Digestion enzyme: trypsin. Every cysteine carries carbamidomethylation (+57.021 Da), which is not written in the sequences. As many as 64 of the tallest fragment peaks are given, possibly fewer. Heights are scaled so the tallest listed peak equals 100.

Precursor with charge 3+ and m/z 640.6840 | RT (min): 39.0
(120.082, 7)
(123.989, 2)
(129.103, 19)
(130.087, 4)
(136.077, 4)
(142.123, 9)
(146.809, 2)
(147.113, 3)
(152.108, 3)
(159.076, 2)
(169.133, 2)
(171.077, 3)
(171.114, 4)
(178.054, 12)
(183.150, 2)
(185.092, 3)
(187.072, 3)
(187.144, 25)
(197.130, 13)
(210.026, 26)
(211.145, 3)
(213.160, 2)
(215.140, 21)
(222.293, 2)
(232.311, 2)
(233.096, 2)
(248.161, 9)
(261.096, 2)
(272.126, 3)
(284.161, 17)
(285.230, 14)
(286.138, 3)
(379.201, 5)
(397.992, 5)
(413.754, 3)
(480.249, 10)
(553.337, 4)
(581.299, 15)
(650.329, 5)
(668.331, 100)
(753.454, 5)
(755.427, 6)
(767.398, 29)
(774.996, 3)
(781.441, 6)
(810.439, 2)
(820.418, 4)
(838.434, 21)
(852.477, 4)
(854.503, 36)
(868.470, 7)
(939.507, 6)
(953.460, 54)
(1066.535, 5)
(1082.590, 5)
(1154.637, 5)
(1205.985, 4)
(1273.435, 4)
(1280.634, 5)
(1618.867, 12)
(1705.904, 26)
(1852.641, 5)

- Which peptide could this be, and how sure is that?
  LTSPLKDVIDAVSTTMTK
ID confidence: 0.99
Other possibilities: -

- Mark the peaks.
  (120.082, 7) [none]
(123.989, 2) [none]
(129.103, 19) [y1-H2O]
(130.087, 4) [y1-NH3]
(136.077, 4) [none]
(142.123, 9) [none]
(146.809, 2) [none]
(147.113, 3) [y1]
(152.108, 3) [none]
(159.076, 2) [DA-CO internal]
(169.133, 2) [none]
(171.077, 3) [none]
(171.114, 4) [AV internal]
(178.054, 12) [none]
(183.150, 2) [PL-CO internal]
(185.092, 3) [SP internal]
(187.072, 3) [DA internal]
(187.144, 25) [a2]
(197.130, 13) [b2-H2O]
(210.026, 26) [none]
(211.145, 3) [PL internal]
(213.160, 2) [VI internal]
(215.140, 21) [b2]
(222.293, 2) [none]
(232.311, 2) [none]
(233.096, 2) [TM internal]
(248.161, 9) [y2]
(261.096, 2) [none]
(272.126, 3) [none]
(284.161, 17) [b3-H2O]
(285.230, 14) [none]
(286.138, 3) [TSP internal]
(379.201, 5) [y3]
(397.992, 5) [none]
(413.754, 3) [none]
(480.249, 10) [y4]
(553.337, 4) [PLKDV internal]
(581.299, 15) [y5]
(650.329, 5) [y6-H2O]
(668.331, 100) [y6]
(753.454, 5) [none]
(755.427, 6) [b7]
(767.398, 29) [y7]
(774.996, 3) [none]
(781.441, 6) [none]
(810.439, 2) [none]
(820.418, 4) [y8-H2O]
(838.434, 21) [y8]
(852.477, 4) [none]
(854.503, 36) [b8]
(868.470, 7) [none]
(939.507, 6) [none]
(953.460, 54) [y9]
(1066.535, 5) [y10]
(1082.590, 5) [b10]
(1154.637, 5) [none]
(1205.985, 4) [none]
(1273.435, 4) [none]
(1280.634, 5) [y12]
(1618.867, 12) [y15]
(1705.904, 26) [y16]
(1852.641, 5) [none]